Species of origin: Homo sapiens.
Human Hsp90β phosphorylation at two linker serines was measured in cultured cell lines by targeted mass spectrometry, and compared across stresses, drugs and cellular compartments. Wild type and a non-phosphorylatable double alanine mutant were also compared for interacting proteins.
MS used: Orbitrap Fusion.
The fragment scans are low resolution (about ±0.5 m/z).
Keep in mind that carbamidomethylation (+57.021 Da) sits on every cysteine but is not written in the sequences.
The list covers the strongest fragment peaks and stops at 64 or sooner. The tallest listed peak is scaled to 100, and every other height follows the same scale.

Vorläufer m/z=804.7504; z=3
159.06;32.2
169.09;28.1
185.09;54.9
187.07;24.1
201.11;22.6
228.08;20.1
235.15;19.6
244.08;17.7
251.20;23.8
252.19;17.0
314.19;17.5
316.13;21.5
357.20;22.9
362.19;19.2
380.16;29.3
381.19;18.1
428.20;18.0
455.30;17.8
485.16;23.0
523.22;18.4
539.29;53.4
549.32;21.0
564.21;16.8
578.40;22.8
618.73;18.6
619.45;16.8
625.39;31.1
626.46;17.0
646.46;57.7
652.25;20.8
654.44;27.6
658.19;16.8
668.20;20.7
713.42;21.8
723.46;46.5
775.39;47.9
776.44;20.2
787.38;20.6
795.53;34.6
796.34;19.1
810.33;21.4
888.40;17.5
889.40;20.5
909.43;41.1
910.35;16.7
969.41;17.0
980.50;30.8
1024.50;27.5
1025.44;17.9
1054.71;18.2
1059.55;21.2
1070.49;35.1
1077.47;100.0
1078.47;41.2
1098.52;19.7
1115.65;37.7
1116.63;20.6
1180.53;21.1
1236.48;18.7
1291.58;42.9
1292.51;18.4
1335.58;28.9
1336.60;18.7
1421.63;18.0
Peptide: no peptide assigned
Precursor neutral mass: 2411.229 Da